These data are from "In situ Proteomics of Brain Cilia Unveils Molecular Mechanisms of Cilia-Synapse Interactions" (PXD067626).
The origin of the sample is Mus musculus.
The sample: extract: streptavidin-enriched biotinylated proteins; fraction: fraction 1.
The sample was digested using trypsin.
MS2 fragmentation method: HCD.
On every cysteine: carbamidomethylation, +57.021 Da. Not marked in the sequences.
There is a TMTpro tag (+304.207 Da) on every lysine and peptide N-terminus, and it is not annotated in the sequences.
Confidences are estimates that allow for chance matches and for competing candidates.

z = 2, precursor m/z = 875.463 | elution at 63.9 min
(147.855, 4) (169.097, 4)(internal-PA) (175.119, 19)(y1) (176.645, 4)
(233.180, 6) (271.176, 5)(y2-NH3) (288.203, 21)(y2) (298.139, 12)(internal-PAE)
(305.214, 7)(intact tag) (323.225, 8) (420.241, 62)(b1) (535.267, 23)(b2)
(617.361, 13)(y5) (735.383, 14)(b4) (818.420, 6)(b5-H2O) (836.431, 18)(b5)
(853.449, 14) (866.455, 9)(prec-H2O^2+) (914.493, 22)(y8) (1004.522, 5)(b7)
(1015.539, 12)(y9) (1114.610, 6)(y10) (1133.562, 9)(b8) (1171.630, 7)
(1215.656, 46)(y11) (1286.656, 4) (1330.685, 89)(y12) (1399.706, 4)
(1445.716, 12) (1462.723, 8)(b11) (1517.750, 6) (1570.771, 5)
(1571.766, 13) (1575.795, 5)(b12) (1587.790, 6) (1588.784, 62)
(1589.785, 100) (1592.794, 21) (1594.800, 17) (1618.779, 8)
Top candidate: N(+0.98)DTVTPAELSELR
Reliability: firm
Modifications: deamidation on N1
Calculated monoisotopic mass: 1748.9117 Da
Protein's organism: Mus musculus
Observed mass: 1748.911 Da
Residues the ladder does not order: P6-A7, L9-E11